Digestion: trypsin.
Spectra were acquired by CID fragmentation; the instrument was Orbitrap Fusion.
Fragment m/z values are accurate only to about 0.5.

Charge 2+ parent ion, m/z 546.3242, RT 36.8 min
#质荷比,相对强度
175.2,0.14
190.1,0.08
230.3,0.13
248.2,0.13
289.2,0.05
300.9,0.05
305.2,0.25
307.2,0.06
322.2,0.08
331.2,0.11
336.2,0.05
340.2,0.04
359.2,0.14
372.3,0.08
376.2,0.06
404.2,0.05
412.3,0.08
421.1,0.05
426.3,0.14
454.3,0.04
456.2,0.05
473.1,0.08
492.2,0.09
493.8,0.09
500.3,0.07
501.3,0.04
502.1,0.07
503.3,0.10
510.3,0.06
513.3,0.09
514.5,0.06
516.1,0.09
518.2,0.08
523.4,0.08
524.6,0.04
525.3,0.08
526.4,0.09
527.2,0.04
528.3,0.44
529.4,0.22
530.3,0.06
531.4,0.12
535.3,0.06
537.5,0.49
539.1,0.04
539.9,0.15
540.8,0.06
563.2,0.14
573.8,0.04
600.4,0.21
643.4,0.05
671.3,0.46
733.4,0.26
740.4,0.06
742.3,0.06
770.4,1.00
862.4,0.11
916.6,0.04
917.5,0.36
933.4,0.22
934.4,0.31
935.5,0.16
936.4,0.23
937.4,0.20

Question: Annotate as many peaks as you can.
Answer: 770.4 = b5, 537.5 = parent-H2O²⁺, 671.3 = b4, 917.5 = b6, 733.4 = y6, 305.2 = y2-NH3, 600.4 = b3, 563.2 = y5, 359.2 = b1, 175.2 = y1, 331.2 = a1, 492.2 = y4, 322.2 = y2, 404.2 = y3-NH3, 421.1 = y3, 643.4 = a4

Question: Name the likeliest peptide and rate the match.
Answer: {"(+229.16)-EK(+42.01)AAVFR": 0.99}

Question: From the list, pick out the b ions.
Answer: b1, b3, b4, b5 and b6.

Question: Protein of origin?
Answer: Aminoacyl tRNA synthase complex-interacting multifunctional protein 2 (AIMP2, Q13155), residues 251 to 257.

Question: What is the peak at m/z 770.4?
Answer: m/z 770.4 = b5; the first 5 residues (EKAAV), charge 1+.